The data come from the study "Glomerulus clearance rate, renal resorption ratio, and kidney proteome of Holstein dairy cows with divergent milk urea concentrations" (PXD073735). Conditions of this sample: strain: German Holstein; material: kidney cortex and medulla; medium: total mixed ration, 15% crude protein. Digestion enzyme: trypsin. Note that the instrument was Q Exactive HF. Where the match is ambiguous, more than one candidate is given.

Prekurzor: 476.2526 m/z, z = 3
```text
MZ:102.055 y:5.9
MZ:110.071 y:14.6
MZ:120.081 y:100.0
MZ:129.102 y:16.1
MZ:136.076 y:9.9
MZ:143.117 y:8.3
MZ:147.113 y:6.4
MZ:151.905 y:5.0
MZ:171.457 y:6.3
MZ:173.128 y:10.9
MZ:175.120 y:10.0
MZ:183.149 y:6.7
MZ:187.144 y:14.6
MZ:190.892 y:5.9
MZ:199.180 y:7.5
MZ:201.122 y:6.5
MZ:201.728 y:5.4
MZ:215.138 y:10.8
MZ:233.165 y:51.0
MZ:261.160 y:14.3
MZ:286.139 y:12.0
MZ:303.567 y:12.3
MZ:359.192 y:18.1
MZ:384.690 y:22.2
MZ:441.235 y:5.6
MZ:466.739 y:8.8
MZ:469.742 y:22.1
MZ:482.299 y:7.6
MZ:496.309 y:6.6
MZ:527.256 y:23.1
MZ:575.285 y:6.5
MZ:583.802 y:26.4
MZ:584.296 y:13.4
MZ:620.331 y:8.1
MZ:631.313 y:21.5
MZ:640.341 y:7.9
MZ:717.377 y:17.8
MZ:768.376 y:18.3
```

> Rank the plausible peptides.
FLLDGLHNEVNR [99%]

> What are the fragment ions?
120.081 imm F
233.165 a2
583.802 y10^2+
527.256 y9^2+
384.690 y6^2+
469.742 y8^2+
631.313 y5
768.376 y6
110.071 imm H
261.160 b2
286.139 int. LDG
175.120 y1
640.341 y11^2+
575.285 y10-NH3^2+
102.055 imm E
441.235 y7^2+

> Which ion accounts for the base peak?
At m/z 120.081: imm F, corresponding to the immonium ion of phenylalanine.

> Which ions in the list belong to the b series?
b2.

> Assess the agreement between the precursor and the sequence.
The m/z should be 476.2528 in theory, so the error is -0.3 ppm.